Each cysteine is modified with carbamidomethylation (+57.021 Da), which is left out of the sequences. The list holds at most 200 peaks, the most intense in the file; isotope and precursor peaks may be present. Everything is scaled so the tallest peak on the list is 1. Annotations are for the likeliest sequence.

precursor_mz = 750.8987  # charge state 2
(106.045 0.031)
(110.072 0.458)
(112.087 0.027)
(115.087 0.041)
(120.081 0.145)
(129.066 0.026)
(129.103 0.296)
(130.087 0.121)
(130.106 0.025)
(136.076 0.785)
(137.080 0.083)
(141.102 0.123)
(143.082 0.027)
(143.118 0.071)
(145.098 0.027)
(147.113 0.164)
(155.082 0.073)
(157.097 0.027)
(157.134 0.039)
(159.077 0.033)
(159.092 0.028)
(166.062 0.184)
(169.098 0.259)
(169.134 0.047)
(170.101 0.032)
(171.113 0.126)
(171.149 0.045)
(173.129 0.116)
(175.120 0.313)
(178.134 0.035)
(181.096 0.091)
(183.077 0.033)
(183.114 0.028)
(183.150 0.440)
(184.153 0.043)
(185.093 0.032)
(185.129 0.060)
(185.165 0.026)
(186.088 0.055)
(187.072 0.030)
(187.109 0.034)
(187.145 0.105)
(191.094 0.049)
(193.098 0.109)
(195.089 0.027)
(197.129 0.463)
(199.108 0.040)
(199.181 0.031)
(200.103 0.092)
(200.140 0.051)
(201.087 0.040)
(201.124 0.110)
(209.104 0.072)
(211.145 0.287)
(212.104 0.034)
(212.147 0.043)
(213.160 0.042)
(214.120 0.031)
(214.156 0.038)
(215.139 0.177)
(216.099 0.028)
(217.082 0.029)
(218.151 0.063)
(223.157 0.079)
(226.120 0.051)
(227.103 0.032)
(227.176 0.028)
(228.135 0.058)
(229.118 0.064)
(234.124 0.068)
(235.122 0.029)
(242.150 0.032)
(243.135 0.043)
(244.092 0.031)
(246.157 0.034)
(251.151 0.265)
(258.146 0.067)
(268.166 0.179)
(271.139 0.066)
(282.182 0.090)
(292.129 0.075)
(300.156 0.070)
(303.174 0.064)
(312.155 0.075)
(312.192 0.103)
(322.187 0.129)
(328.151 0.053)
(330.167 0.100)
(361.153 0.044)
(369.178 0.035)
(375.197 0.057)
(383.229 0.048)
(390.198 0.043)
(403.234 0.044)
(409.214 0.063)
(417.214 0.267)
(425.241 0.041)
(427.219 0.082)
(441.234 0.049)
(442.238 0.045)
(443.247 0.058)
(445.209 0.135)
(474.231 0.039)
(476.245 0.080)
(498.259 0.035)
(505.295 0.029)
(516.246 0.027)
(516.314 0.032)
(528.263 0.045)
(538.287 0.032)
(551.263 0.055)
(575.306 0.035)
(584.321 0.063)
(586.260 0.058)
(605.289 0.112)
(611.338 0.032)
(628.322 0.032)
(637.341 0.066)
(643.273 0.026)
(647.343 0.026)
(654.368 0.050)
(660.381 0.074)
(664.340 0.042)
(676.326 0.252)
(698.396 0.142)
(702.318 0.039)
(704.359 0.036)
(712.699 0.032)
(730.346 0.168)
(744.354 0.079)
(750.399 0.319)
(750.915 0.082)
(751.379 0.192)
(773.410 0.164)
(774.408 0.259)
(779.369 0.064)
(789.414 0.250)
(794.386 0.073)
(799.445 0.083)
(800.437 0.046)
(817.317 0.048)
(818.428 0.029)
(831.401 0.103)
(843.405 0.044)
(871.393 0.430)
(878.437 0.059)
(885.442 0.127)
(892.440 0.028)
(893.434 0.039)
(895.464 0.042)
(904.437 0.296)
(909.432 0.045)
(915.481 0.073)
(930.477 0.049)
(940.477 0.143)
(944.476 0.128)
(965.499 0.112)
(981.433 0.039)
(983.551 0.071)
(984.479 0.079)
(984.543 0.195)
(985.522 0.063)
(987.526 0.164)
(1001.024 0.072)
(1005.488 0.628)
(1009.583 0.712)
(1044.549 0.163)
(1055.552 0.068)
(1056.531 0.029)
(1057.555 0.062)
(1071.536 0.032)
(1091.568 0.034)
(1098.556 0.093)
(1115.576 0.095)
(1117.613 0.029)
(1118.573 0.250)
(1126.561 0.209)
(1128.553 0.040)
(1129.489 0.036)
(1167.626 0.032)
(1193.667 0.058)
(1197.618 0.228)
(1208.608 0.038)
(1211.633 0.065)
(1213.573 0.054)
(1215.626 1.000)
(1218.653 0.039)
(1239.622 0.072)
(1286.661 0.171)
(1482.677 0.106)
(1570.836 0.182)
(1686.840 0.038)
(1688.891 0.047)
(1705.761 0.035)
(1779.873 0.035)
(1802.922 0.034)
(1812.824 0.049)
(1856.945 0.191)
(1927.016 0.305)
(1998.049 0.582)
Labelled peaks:
175.120,y(1)
375.197,y(3)
476.245,y(4)
605.289,y(5)
676.326,y(6)
789.414,y(7)
904.437,y(8)
1005.488,y(9)
1118.573,y(10)
1215.626,y(11)
1286.661,y(12)
215.139,b(2)
383.229,b(4)
197.129,b(2)-H2O
268.166,b(3)-H2O
187.145,a(2)
282.182,internal APL
300.156,internal DLA
312.155,internal LTD-H2O
312.192,internal PLT
330.167,internal LTD
427.219,internal PLTD
611.338,internal PLTDLA
112.087,immonium R-NH3
Proposed sequence: LTAPLTDLAETAER, probability 99%
Modified residues: none
Chemical formula: C64H109N17O24
Explained intensity: 23%
Cleavages seen: 11 of 13
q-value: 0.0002
Species: Streptomyces rimosus
Measured neutral mass: 1499.783 Da
Residues the ladder does not order: L1-T2, A12-E13

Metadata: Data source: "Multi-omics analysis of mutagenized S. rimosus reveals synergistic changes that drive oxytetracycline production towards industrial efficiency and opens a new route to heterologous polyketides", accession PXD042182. Species: Streptomyces rimosus subsp. rimosus. Experimental condition: material: cells. The proteins had been digested by trypsin. Data acquired on Q Exactive HF. Fragments with a clear isotope pattern were recalculated as singly charged ions.